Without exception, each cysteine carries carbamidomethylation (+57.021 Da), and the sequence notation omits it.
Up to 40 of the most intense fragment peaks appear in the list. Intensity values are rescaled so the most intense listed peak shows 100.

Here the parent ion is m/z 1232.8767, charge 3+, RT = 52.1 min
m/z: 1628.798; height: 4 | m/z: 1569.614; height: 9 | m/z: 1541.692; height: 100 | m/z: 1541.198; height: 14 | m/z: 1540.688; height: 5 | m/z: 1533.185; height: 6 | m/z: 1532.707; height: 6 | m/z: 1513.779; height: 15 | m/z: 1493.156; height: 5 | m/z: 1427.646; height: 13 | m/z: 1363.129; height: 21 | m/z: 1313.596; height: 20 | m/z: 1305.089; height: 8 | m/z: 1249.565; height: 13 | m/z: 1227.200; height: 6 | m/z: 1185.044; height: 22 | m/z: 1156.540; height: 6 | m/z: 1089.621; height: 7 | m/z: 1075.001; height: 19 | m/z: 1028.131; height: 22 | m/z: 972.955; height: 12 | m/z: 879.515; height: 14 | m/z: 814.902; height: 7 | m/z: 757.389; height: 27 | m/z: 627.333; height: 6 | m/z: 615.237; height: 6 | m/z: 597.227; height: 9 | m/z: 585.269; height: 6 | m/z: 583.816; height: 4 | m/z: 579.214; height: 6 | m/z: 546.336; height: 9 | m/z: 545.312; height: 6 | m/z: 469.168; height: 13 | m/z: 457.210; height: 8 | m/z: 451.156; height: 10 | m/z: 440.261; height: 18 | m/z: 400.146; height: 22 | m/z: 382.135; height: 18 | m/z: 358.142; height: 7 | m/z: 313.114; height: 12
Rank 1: (-17.03)-QGSGSSQPMEVQEGYGFGSGDDPYSSAEPHVSGVKR
Assignment confidence: 99%
Mods: cyclisation to pyroglutamate on the N-terminus; Theoretical neutral mass: 3695.6070 Da; Intensity explained: 85%; Bonds covered: 18 of 35; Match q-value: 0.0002; From protein: Transcription intermediary factor 1-beta (TRIM28, Q13263); Location: 435-470; Organism: Homo sapiens; Measured neutral mass: 3695.608 Da
Fragment ions: b4 313.114 | internal PME 358.142 | b5-H2O 382.135 | b5 400.146 | y8²⁺ 440.261 | internal PMEV 457.210 | b6-H2O 469.168 | y5 546.336 | y11²⁺ 583.816 | internal PMEVQ 585.269 | b7-H2O 597.227 | b7 615.237 | y12²⁺ 627.333 | y14²⁺ 757.389 | y15²⁺ 814.902 | y8 879.515 | y19²⁺ 972.955 | y21²⁺ 1075.001 | y22²⁺ 1156.540 | y23²⁺ 1185.044 | parent-NH3³⁺ 1227.200 | y24²⁺ 1249.565 | y25-NH3²⁺ 1305.089 | y25²⁺ 1313.596 | y26²⁺ 1363.129 | y27²⁺ 1427.646 | y28²⁺ 1493.156 | y14 1513.779 | y29-NH3²⁺ 1533.185 | y29²⁺ 1541.692 | y15 1628.798

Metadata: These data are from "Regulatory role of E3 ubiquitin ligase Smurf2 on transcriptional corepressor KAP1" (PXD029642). Source organism: Homo sapiens. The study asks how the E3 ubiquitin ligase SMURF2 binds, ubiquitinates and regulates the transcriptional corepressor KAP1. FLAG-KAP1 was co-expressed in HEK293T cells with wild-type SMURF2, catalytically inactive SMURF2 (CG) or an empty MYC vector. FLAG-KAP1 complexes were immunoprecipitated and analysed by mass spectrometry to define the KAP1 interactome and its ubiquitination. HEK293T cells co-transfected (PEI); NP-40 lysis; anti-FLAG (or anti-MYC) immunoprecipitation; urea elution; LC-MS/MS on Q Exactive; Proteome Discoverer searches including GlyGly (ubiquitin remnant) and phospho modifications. Recorded for this sample: strain: HEK293T; material: cells; genotype: FLAG-KAP1 overexpression. Cleavage enzyme: trypsin. Spectra were recorded on Q Exactive using HCD fragmentation.